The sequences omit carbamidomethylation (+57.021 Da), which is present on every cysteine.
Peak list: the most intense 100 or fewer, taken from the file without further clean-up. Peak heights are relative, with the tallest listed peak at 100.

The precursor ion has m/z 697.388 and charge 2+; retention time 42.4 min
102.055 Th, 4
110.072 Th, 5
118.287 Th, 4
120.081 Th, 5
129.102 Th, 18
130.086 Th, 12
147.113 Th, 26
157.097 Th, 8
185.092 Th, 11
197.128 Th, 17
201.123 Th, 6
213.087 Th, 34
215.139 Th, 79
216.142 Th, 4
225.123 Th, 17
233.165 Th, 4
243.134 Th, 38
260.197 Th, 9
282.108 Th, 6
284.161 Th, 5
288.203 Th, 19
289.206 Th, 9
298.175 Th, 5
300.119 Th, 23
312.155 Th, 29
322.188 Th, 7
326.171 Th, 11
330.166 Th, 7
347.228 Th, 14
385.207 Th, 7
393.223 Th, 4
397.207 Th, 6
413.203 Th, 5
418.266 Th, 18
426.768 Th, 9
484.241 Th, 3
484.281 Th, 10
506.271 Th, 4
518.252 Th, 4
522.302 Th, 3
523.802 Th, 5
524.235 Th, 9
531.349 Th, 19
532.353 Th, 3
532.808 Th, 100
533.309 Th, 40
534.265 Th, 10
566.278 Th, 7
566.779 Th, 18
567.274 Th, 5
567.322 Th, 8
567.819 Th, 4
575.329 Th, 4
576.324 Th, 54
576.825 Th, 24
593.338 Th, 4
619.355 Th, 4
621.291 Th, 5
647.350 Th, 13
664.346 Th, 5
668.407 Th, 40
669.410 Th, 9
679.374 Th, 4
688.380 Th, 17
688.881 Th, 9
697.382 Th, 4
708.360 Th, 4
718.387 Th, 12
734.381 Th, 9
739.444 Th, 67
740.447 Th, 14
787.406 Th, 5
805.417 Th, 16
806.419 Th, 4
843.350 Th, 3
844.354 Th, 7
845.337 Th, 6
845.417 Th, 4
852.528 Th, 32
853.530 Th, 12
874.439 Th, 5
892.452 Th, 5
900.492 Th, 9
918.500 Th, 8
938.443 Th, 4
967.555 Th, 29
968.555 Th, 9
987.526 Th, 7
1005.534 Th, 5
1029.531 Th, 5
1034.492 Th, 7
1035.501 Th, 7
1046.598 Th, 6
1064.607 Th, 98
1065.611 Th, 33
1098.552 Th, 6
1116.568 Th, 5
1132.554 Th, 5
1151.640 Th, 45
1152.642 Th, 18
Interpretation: ELSPDIAHLASLK (0.99)
PTMs: none
Matched intensity: 81%
Bonds covered: 11 of 12
Fragment matches:
ion	m/z
y1 +K	147.113
y2 +L	260.197
y3 +S	347.228
y4 +A	418.266
y5 +L	531.349
y6 +H	668.407
y7 +A	739.444
y8 +I	852.528
y8(2+)	426.768
y9 +D	967.555
y9(2+)	484.281
y10 +P	1064.607
y10(2+)	532.808
y11 +S	1151.640
y11(2+)	576.324
b2 +EL	243.134
b3 +S	330.166
y1-H2O	129.102
y1-NH3	130.086
y10-H2O	1046.598
y10-H2O(2+)	523.802
y11-H2O(2+)	567.322
b2-H2O	225.123
b3-H2O	312.155
b5-H2O	524.235
b7-H2O	708.360
b8-H2O	845.417
b10-H2O	1029.531
b11-H2O	1116.568
a1	102.055
a2	215.139
p-H2O(2+)	688.380
p(2+)	697.382
int(SP-CO)	157.097
int(SP)	185.092
int(LS)	201.123
int(PD)	213.087
int(SPD-H2O)	282.108
int(LSP)	298.175
int(SPD)	300.119
int(IAH)	322.188
int(PDI)	326.171
int(AHLA)	393.223
int(PDIA)	397.207
int(LSPD)	413.203
int(PDIAH)	534.265
int(PDIAHL)	647.350
immonium H	110.072
a2 isotope	216.142
y5 isotope	532.353
y10(2+) isotope	533.309
y11-H2O(2+) isotope	567.819
y11(2+) isotope	576.825
y6 isotope	669.410
p-H2O(2+) isotope	688.881
y7 isotope	740.447
y8 isotope	853.530
y9 isotope	968.555
y10 isotope	1065.611
y11 isotope	1152.642

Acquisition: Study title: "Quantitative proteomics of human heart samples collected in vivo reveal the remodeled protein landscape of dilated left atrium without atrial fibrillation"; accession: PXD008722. The sample is from Homo sapiens. Experimental condition: material: right atrium biopsy; clinical group: mitral valve regurgitation; fraction: 6. Protein digestion was performed with trypsin. The fragmentation method was HCD, and the measurements were made on Q Exactive.